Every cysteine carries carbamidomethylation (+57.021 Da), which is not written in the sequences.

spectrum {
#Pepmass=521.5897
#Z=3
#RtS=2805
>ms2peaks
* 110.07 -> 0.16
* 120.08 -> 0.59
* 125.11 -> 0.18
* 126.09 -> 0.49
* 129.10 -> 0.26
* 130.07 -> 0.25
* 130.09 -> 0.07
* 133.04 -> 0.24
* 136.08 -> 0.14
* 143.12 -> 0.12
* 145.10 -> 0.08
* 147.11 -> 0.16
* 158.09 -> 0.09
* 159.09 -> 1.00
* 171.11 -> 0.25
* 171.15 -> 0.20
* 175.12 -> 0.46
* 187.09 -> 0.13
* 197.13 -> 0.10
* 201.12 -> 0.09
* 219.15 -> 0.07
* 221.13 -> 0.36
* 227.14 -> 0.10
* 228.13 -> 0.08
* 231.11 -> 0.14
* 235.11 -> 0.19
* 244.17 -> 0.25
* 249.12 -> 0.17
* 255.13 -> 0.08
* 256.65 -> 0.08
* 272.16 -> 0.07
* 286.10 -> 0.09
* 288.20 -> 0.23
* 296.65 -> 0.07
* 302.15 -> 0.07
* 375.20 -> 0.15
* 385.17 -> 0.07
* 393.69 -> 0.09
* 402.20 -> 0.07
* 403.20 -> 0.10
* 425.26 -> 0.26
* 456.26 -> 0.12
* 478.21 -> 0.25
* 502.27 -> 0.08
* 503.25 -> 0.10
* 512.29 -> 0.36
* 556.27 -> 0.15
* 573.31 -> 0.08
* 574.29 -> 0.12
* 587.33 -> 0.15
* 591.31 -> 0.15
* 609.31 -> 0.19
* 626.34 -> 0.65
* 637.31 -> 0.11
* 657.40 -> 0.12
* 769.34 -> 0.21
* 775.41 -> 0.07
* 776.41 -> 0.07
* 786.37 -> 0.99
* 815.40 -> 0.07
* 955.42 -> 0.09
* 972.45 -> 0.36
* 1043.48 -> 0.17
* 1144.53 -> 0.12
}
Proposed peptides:
1. (+42.01)-KTFTAWCNSHLR, probability 99%
Elemental formula: C69H103N21O19S
Calculated monoisotopic mass: 1561.7460 Da
Error: +0.8 ppm
Matched intensity: 69%
Bonds covered: 11 of 11
Precursor neutral mass: 1561.747 Da
Peak annotations:
imm H 110.07
imm F 120.08
imm C(cam) 133.04
a1+ 143.12
y1-NH3+ 158.09
imm W 159.09
b1+ 171.11
y1+ 175.12
internal TF-CO 221.13
internal TF-H2O 231.11
a2+ 244.17
internal TF 249.12
b2-NH3+ 255.13
y4++ 256.65
b2+ 272.16
y2+ 288.20
y6-NH3++ 385.17
y6++ 393.69
b3-NH3+ 402.20
y3+ 425.26
y7-NH3++ 478.21
b4-H2O+ 502.27
b4-NH3+ 503.25
y4+ 512.29
b5-H2O+ 573.31
b5-NH3+ 574.29
b5+ 591.31
y5-NH3+ 609.31
y5+ 626.34
y6-NH3+ 769.34
y6+ 786.37
y7-NH3+ 955.42
y7+ 972.45
y8+ 1043.48
y9+ 1144.53

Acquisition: The origin of the sample is Homo sapiens. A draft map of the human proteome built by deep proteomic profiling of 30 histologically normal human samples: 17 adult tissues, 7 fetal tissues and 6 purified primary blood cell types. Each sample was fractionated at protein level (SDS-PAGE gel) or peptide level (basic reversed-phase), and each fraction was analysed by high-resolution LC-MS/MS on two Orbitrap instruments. Digest: trypsin. Peptide fragmentation: HCD.